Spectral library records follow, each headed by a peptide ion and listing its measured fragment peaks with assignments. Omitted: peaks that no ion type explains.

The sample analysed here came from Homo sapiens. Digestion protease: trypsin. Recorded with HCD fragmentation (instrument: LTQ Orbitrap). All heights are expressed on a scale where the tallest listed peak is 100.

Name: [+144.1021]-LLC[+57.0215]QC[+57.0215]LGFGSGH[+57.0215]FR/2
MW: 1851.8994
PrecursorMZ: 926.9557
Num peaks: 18
110.071 52 imm H
120.080 55 imm F
145.108 100 tag ion
175.118 23 y1
230.197 23 a1
258.191 46 b1
322.186 48 y2
371.275 27 b2
503.312 44 a3
516.266 21 y3
531.305 32 b3
573.286 38 y4
659.363 57 b4
660.319 32 y5
717.342 63 y6
791.397 21 a5
819.389 18 b5
921.439 26 y8
Assignment confidence: 0.90

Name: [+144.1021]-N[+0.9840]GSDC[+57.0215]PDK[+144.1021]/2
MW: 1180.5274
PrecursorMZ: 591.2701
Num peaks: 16
145.109 20 tag ion
260.135 8 b1
274.187 4 y1-NH3
291.214 100 y1
317.156 7 b2
404.189 6 b3
406.242 6 y2
501.207 7 b4-H2O
503.293 28 y3
519.215 43 b4
646.302 6 y4-NH3
651.251 3 a5
663.323 23 y4
679.248 5 b5
891.324 8 b7
922.404 6 y7
Assignment confidence: 0.99